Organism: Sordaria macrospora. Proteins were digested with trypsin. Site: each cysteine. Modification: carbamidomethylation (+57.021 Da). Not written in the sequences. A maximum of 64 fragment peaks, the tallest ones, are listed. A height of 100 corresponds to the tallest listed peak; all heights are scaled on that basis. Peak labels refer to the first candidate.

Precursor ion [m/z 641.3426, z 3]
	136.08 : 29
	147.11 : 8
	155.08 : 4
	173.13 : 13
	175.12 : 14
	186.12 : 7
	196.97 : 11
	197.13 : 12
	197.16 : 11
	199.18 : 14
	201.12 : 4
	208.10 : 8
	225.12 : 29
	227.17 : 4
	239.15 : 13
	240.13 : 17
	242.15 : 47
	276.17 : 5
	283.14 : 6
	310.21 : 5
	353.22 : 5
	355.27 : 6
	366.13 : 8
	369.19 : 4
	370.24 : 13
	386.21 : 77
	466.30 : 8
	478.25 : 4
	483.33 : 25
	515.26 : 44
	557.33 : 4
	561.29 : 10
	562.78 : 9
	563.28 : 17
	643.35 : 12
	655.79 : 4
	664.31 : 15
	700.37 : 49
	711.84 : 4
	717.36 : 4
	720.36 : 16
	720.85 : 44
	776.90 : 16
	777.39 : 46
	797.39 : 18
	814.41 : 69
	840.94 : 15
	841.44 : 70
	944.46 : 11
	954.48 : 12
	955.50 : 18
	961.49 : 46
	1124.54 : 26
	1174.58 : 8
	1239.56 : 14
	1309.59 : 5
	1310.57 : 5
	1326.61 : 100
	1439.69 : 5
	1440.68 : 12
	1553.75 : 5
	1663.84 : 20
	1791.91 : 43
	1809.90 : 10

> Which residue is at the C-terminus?
Arginine, R.

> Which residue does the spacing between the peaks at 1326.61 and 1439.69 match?
The spacing of 113.08 matches leucine or isoleucine (L/I), whose residue mass is 113.08.

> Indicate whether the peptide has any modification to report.
No, none to report.

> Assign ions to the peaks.
- 175.12: y1 +R
- 386.21: y3 +PN
- 515.26: y4 +E
- 643.35: y5 +K
- 700.37: y6 +G
- 814.41: y7 +N
- 961.49: y8 +F
- 1124.54: y9 +Y
- 562.78: y9++
- 1239.56: y10 +D
- 1326.61: y11 +S
- 1439.69: y12 +I
- 720.36: y12++
- 776.90: y13++ +L
- 840.94: y14++ +K
- 242.15: b2 +IQ
- 370.24: b3 +K
- 483.33: b4 +L
- 369.19: y3-NH3
- 797.39: y7-NH3
- 944.46: y8-NH3
- 1309.59: y11-NH3
- 711.84: y12-NH3++
- 1663.84: y14-NH3
- 1791.91: y15-NH3
- 225.12: b2-NH3
- 353.22: b3-NH3
- 466.30: b4-NH3
- 173.13: int(IS-CO)
- 186.12: int(GK)
- 199.18: int(LI-CO)
- 201.12: int(IS)
- 227.17: int(LI)
- 355.27: int(KLI)
- 366.13: int(SDY)
- 136.08: Y immonium

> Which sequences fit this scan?
IQKLISDYFNGKEPNR [firm, 99%]

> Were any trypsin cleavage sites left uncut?
2 missed, following K3 and K12.